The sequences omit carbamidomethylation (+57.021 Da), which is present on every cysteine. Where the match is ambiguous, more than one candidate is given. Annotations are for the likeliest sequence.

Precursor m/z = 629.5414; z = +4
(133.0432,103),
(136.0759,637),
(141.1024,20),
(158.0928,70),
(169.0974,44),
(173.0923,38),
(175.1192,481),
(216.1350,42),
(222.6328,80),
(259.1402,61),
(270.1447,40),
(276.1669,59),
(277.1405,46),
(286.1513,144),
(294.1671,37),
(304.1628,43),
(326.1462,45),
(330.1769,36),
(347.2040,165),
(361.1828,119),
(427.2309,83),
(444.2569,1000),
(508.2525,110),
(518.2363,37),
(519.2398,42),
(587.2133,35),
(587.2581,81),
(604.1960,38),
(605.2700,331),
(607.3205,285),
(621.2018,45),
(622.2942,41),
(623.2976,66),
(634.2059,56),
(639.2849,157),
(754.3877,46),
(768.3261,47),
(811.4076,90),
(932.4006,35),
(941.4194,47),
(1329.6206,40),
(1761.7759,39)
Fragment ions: 133.0432 -> imm(C(cam)) | 136.0759 -> imm(Y) | 141.1024 -> internal PA-28 | 158.0928 -> y(1)-17 | 169.0974 -> internal PA | 173.0923 -> internal AT | 175.1192 -> y(1) | 222.6328 -> y(4)(2+) | 259.1402 -> y(2)-17 | 270.1447 -> internal PAT | 276.1669 -> y(2) | 277.1405 -> b(2)-17 | 294.1671 -> b(2) | 304.1628 -> y(5)(2+) | 330.1769 -> y(3)-17 | 347.2040 -> y(3) | 427.2309 -> y(4)-17 | 444.2569 -> y(4) | 607.3205 -> y(5) | 639.2849 -> b(5) | 754.3877 -> y(6) | 768.3261 -> b(6) | 811.4076 -> y(7) | 1329.6206 -> b(10) | 1761.7759 -> b(14)
Top hit: HRTEDEIRYECTNGFYPATR
ID confidence: 99%
Modifications: only the fixed ones; Mass error: +0.7 ppm; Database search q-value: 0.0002; From protein: Complement factor H (CFH, F7E3H8); Species: Equus caballus

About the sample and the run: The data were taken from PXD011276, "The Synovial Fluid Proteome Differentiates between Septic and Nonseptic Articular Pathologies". The sample is from Equus caballus. Synovial fluid treated with hyaluronidase, low-abundance proteins enriched with ProteoMiner beads, on-bead trypsin digestion with RapiGest; nano-LC C18 2 h gradient, Q Exactive HF positive DDA top12 HCD; Progenesis QI label-free quantification. The sample: material: synovial fluid; health: osteochondrosis; extract: ProteoMiner low-abundance protein enrichment, on-bead tryptic digest. Enzymatic digestion was performed using trypsin.